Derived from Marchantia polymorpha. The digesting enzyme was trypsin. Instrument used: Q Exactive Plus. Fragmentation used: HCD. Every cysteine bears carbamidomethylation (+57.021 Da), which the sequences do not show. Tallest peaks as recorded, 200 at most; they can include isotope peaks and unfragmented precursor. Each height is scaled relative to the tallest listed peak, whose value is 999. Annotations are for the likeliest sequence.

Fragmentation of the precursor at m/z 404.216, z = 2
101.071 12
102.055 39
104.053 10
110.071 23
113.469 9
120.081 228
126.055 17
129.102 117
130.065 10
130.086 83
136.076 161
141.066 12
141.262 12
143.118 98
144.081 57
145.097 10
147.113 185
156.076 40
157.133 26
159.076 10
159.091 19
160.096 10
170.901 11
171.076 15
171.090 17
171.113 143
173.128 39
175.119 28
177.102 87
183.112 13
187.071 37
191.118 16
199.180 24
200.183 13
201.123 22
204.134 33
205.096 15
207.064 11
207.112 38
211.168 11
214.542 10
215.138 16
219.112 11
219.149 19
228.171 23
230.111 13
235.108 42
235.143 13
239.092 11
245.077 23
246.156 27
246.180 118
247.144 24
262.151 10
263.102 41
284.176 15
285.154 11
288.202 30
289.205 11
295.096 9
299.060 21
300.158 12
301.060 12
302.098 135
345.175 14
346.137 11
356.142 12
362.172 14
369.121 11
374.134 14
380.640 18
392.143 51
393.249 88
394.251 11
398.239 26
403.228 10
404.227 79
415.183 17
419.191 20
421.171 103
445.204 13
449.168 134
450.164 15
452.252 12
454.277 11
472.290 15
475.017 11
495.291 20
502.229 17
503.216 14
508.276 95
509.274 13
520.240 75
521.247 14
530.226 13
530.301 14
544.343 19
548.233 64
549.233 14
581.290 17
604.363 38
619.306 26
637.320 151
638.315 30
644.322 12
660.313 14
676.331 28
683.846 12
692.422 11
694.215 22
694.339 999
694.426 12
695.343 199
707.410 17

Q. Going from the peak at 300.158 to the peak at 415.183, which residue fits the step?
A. The gap amounts to 115.025; the matching residue is aspartate (D) at residue mass 115.027.

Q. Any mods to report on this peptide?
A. No, none to report.

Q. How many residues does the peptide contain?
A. Its length is 7 residues.

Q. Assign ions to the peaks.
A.
- y1, 147.113
- y2, 246.180
- y3, 393.249
- y4, 508.276
- y5, 637.320
- y6, 694.339
- b2, 171.113
- b3, 300.158
- b4, 415.183
- y1-18, 129.102
- y1-17, 130.086
- y2-18, 228.171
- y5-18, 619.306
- y6-18, 676.331
- a2, 143.118
- GE-28 internal, 159.076
- GE internal, 187.071
- FV-28 internal, 219.149
- DF-28 internal, 235.108
- ED internal, 245.077
- FV internal, 247.144
- DF internal, 263.102
- GED internal, 302.098
- DFV internal, 362.172
- EDF-18 internal, 374.134
- EDF internal, 392.143
- GEDF internal, 449.168
- immonium E, 102.055
- immonium F, 120.081
- y3 13C, 394.251
- y6 13C, 695.343

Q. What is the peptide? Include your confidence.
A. LGEDFVK (confident, 99%)

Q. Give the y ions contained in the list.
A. y1, y2, y3, y4, y5 and y6.

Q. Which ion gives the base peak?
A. The ion observed at m/z 694.339 is y6. It represents the last 6 residues (GEDFVK), charge 1+.

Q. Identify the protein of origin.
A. RNA polymerase Rpb4/RPC9 core domain-containing protein (AXG93_3507s1220, A0A176VEI9), residues 19 to 25.

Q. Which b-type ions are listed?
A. b2, b3 and b4.